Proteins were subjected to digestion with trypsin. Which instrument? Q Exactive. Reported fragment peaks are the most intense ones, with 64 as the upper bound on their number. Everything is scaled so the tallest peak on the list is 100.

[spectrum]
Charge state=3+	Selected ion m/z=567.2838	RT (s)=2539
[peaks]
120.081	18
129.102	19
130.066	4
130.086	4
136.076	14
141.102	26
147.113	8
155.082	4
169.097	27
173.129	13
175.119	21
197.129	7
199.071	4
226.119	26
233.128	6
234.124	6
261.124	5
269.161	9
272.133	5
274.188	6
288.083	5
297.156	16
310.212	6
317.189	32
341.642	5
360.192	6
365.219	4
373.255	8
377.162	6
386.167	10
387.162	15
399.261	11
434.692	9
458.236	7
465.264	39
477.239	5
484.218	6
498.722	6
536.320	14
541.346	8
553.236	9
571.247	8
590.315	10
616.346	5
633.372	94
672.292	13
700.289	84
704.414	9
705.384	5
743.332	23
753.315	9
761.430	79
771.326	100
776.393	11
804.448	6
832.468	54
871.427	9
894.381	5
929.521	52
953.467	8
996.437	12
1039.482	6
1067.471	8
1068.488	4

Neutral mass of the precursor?
1698.830 Da, calculated as (m/z − 1.00728) × 3.

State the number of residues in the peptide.
16 residues in total.

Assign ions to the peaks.
y1 = 175.119, y2 = 274.188, y3 = 373.255, y4 = 536.320, y5 = 633.372, y5++ = 317.189, y6 = 704.414, y7 = 761.430, y8 = 832.468, y9 = 929.521, y9++ = 465.264, b2 = 272.133, b3 = 387.162, b4 = 484.218, b5 = 571.247, b6 = 700.289, b7 = 771.326, b7++ = 386.167, b8++ = 434.692, b10 = 996.437, b10++ = 498.722, b11 = 1067.471, y5-NH3 = 616.346, b5-H2O = 553.236, b6-H2O++ = 341.642, b7-H2O = 753.315, b7-H2O++ = 377.162, a6 = 672.292, a7 = 743.332, a11 = 1039.482, internal AP-CO = 141.102, internal AP = 169.097, internal PAG = 226.119, internal PY-CO = 233.128, internal PY = 261.124, internal APAG = 297.156, internal PYV = 360.192, imm. Y = 136.076

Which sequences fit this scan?
DRDPSEAPAGAPYVVR [confident, 99%]

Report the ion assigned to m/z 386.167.
The annotation at m/z 386.167 is b7++, which stands for the first 7 residues (DRDPSEA), charge 2+.